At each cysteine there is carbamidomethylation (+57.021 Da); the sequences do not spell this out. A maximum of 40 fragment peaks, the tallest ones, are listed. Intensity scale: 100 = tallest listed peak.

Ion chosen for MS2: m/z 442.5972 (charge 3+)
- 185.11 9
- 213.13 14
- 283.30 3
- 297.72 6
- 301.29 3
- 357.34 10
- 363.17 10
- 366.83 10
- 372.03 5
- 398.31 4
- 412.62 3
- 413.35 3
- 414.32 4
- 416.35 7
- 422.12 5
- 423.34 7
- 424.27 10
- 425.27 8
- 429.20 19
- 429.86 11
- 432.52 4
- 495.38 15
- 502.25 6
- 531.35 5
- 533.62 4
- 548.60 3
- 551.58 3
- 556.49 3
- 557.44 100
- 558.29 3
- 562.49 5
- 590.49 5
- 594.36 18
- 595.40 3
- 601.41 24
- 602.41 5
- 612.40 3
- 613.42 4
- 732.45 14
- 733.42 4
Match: VLPGQVMVELIK (high, 99%)
Mods: none; Monoisotopic mass: 1324.7788 Da; Intensity explained: 66%; Residues whose order the peaks leave open: V1-L2, P3-Q5, E9-I11
Interpreted peaks: a2 at 185.11; b2 at 213.13; b6(2+) at 297.72; y5(2+) at 301.29; b7(2+) at 363.17; y6(2+) at 366.83; y7(2+) at 416.35; b5 at 495.38; y4 at 502.25; y10(2+) at 557.44; b11(2+) at 590.49; b6 at 594.36; b6 M+1 at 595.40; y5 at 601.41; y5 M+1 at 602.41; y6 at 732.45; y6 M+1 at 733.42

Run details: Proteins were proteolysed with trypsin. The mass spectrometer was LTQ Orbitrap Velos. Low-resolution MS/MS; allow 0.5 m/z on fragment masses.